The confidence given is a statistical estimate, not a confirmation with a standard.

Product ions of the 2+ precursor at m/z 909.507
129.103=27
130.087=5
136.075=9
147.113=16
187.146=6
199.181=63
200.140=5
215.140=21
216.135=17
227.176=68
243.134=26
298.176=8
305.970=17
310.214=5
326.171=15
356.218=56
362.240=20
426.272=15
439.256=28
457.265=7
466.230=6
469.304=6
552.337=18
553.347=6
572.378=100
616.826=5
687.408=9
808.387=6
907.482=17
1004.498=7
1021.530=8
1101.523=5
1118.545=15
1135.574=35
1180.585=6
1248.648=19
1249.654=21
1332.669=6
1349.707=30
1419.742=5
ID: ILELTLNNGYDPISKK (confidence 0.99)
Molecular formula: C82H136N20O26; Monoisotopic mass: 1816.9935 Da; Share of listed intensity explained: 88%; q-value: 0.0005; Order not fixed by the main ion series: G9-Y10, P12-I13, S14-K15
Annotation: y1 147.113 | y3 362.240 | y5 572.378 | y6 687.408 | y8 907.482 | y9 1021.530 | y10 1135.574 | y11 1248.648 | y12 1349.707 | b2 227.176 | b3 356.218 | b4 469.304 | y1-H2O 129.103 | y1-NH3 130.087 | y9-NH3 1004.498 | y10-NH3 1118.545 | y12-NH3 1332.669 | b5-H2O 552.337 | a2 199.181 | int. LT-CO 187.146 | int. LT 215.140 | int. SK 216.135 | int. LE 243.134 | int. PIS 298.176 | int. DPI 326.171 | int. PISK 426.272 | int. LELT 457.265 | immonium Y 136.075 | y11 isotope 1249.654

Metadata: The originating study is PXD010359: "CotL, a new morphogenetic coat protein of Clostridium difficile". Sample: Clostridioides difficile 630. Experimental condition: strain: 630; material: spores; extract: total spore proteins, urea 8 M. Digestion: trypsin. Peptides were fragmented with HCD and the spectra were recorded on Q Exactive HF.